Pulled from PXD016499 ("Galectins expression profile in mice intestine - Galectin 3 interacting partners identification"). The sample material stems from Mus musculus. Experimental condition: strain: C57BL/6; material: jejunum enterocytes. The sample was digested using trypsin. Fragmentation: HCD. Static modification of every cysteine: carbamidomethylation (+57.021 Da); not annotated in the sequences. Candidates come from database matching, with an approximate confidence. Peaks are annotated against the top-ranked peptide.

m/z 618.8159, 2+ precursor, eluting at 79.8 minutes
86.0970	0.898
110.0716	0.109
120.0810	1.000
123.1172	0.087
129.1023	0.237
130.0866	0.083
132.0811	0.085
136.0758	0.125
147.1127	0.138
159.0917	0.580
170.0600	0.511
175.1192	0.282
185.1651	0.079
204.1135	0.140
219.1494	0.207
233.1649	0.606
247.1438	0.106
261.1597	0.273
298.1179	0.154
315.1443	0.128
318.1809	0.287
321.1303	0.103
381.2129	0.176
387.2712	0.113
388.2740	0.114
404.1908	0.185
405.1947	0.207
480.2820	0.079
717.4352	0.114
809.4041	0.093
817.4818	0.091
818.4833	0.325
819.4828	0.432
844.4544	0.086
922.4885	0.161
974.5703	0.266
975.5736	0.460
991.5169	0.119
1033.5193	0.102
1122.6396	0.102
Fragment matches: 147.1127 is y1 +K, 381.2129 is y3 +SF, 480.2820 is y4 +V, 809.4041 is y7 +DDV, 922.4885 is y8 +L, 315.1443 is b2 +WQ, 129.1023 is y1-H2O, 130.0866 is y1-NH3, 1033.5193 is y9-NH3, 298.1179 is b2-NH3, 86.0970 is Imm-L/I, 120.0810 is Imm-F, 159.0917 is Imm-W
Leading candidate: WQLDDVVSFK
Confidence: confident, 99%
Chemical formula: C58H85N13O17; Monoisotopic mass: 1235.6186 Da; Error: -1.1 ppm; Matched intensity: 41%; Order taken from the database: W1-Q2, D4-V6, S8-F9